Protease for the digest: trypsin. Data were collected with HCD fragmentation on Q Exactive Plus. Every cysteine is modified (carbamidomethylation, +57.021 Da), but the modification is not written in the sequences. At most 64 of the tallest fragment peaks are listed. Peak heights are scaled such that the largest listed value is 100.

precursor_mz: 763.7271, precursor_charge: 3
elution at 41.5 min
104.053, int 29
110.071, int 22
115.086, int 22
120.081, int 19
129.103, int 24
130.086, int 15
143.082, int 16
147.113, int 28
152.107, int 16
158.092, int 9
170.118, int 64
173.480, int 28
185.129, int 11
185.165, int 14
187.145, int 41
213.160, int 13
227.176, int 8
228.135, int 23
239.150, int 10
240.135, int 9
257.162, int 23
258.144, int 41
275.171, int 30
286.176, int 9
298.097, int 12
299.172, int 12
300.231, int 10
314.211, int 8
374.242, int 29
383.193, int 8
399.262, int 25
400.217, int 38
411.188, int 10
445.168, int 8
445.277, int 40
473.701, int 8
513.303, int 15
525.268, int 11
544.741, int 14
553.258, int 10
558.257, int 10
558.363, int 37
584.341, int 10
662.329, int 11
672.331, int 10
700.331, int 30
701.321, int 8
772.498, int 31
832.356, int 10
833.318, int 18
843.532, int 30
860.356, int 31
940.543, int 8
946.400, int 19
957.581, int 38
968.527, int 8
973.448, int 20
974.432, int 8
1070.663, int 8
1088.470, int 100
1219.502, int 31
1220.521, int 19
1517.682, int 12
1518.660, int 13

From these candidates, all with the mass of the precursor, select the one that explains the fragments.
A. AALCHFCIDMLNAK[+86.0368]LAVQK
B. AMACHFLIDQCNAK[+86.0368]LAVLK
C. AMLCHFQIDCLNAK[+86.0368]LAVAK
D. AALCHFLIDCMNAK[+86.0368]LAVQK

Candidate A: AALCHFCIDMLNAK[+86.0368]LAVQK. Matching the b and y ions to the spectrum gives 18 for A, 1 for B, 1 for C and 12 for D.

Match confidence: 0.90
Peak identities: Imm-M = 104.053 | Imm-H = 110.071 | a2+ = 115.086 | Imm-F = 120.081 | y1-H2O+ = 129.103 | y1-NH3+ = 130.086 | b2+ = 143.082 | y1+ = 147.113 | int AL = 185.129 | int LN = 228.135 | y2-H2O+ = 257.162 | y2-NH3+ = 258.144 | y2+ = 275.171 | int AK[+86.0368] = 286.176 | int CH = 298.097 | int LNA = 299.172 | y3+ = 374.242 | int AK[+86.0368]L = 399.262 | int CHF = 445.168 | y4+ = 445.277 | int LNAK[+86.0368] = 513.303 | b9++ = 544.741 | b5+ = 553.258 | y5+ = 558.363 | a6+ = 672.331 | b6+ = 700.331 | y6+ = 772.498 | y7+ = 843.532 | b7+ = 860.356 | y8-NH3+ = 940.543 | y8+ = 957.581 | b8+ = 973.448 | y9+ = 1070.663 | b9+ = 1088.470 | b10+ = 1219.502 | b13+ = 1517.682